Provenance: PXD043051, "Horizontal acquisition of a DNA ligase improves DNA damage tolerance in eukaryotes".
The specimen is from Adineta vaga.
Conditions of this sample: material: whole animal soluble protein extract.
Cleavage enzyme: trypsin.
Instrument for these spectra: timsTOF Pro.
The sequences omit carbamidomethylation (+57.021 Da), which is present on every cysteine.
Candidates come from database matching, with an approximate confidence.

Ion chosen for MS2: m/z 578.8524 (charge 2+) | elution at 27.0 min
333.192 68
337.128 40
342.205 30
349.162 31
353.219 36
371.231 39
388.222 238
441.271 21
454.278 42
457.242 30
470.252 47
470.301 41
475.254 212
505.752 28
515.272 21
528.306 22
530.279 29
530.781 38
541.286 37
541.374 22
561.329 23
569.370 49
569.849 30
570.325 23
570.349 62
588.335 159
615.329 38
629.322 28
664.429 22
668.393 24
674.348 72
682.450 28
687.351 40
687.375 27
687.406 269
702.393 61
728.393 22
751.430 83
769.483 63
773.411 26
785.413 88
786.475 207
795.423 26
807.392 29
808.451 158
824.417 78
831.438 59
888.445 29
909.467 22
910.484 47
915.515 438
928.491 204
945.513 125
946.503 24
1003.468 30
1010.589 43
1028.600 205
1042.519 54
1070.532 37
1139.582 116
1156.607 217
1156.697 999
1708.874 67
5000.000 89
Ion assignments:
388.222	y4
475.254	y5 +S
588.335	y6 +I
687.406	y7 +V
786.475	y8 +V
915.515	y9 +E
1028.600	y10 +L
371.231	b3 +KLE
470.301	b4 +V
569.370	b5 +V
682.450	b6 +I
769.483	b7 +S
1010.589	b10 +PGS
457.242	y5-H2O
570.325	y6-H2O
353.219	b3-H2O
664.429	b6-H2O
541.374	a5
569.849	parent-H2O++
1156.697	parent
342.205	internal LEV
441.271	internal LEVV
Plausible peptides:
1. KLEVVISPGSK (secure, 99%)
Calculated mass: 1155.6863 Da; Bond coverage: 8 of 10; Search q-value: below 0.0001; Precursor neutral mass: 1155.690 Da